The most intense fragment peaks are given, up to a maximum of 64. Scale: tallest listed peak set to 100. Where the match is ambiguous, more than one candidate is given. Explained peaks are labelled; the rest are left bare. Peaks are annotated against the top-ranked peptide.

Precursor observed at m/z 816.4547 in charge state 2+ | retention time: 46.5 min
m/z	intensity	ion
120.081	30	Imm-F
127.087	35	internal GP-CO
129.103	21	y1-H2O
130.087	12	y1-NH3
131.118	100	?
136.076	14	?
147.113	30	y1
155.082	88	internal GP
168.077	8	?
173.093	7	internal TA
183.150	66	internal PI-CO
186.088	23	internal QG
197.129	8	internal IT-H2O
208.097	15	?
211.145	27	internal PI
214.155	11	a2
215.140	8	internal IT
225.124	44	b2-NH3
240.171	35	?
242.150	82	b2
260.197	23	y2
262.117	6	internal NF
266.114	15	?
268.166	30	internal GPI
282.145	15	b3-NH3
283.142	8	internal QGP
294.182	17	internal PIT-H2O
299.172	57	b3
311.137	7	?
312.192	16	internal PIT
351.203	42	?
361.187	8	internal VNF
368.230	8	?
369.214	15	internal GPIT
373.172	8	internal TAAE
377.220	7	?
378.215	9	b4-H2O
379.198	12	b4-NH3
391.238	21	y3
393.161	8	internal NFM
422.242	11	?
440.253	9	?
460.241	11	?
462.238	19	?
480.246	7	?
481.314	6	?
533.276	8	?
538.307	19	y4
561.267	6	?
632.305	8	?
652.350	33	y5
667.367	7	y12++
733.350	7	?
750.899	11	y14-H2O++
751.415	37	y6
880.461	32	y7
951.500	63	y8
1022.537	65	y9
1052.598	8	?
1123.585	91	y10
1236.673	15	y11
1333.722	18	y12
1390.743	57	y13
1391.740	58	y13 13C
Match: LQGPITAAEVNFMLK, probability 0.99
Calculated monoisotopic mass: 1630.8753 Da
Mass error: +12.0 ppm
Intensity explained: 78%
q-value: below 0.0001
From protein: Glycerol-3-phosphate dehydrogenase [NAD(+)] (Gpdh, O96558)
Protein positions: 298-312
Measured neutral mass: 1630.895 Da

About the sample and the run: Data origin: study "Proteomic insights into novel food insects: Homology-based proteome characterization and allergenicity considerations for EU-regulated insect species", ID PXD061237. The sample: material: dried whole insect powder. Digestion of the proteins employed trypsin. Instrument of acquisition: Q Exactive HF.